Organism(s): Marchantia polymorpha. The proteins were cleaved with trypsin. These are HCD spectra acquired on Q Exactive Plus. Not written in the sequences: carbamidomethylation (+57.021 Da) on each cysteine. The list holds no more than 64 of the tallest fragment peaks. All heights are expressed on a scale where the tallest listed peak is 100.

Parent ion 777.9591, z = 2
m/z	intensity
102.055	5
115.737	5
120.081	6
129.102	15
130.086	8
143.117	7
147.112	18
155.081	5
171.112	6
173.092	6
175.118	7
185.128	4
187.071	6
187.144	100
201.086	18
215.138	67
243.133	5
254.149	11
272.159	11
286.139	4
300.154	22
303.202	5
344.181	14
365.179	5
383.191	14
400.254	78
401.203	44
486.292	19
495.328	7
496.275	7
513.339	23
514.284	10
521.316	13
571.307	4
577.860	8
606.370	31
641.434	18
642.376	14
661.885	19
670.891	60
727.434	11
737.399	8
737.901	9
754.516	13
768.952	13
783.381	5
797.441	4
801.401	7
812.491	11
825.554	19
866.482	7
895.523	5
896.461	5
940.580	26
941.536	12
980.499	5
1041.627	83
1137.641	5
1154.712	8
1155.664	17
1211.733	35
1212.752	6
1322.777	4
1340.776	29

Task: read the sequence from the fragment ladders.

With m/z 777.9591 and charge 2+, the precursor has a neutral mass of 1553.904 Da.

The y series is read from the C-terminus and starts from water plus a proton (19.018):
y1 147.112: +128.094 = K
y? 303.202: +156.090 = a gap that fits R, or G + V (order open)
y? 400.254: +97.052 = P
y? 513.339: +113.085 = L/I
y? 641.434: +128.095 = K
y? 754.516: +113.082 = L/I
y? 825.554: +71.038 = A
y? 940.580: +115.026 = D
y? 1041.627: +101.047 = T
y? 1154.712: +113.085 = L/I
y? 1211.733: +57.021 = G
y? 1340.776: +129.043 = E
Subtract the last y ion from the whole peptide (MH+): 214.13 = a gap that fits L/I + T (order open)

b series, read from the N-terminus, starting from a proton (1.007):
b2 215.138: +214.131 = a gap that fits L/I + T (order open)
b3 344.181: +129.043 = E
b4 401.203: +57.022 = G
b5 514.284: +113.081 = L/I
b? 801.401: +287.117 = a gap that fits T + W (order open)
b? 1155.664: +354.263 = residues not identified by this step

Reading, N- to C-terminus: <214.131>EGLTDALKLP<156.090>K (unresolved stretches are given as masses). Each L may be isoleucine.

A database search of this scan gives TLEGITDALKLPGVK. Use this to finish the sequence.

TL weighs 214.132, for the gap of 214.131.
GV weighs 156.090, for the gap of 156.090.
Whole peptide: calculated 1553.903 Da, measured 1553.904.

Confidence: almost certain, 99%
Peaks accounted for: a2 at 187.144, y10 at 1041.627, y4 at 400.254, b2 at 215.138, y13^2 at 670.891, b4 at 401.203, y12 at 1211.733, y12^2 at 606.370, y13 at 1340.776, y9 at 940.580, y5 at 513.339, int LEG at 300.154, y8 at 825.554, y13-H2O^2 at 661.885, a5 at 486.292, y6 at 641.434, y1 at 147.112, b11 at 1155.664, y1-H2O at 129.102, b3 at 344.181, b4-H2O at 383.191, precursor-H2O^2 at 768.952, y7 at 754.516, y10^2 at 521.316, int GIT at 272.159, y14^2 at 727.434, int PGV at 254.149, b5 at 514.284, y11 at 1154.712, y11^2 at 577.860, y1-NH3 at 130.086, b5-H2O at 496.275, b8 at 801.401, int GI-CO at 143.117, int EG at 187.071, int GI at 171.112, b11-H2O at 1137.641, b8-H2O at 783.381, y3 at 303.202, int PG at 155.081, immonium E at 102.055, int LE at 243.133, int AL at 185.128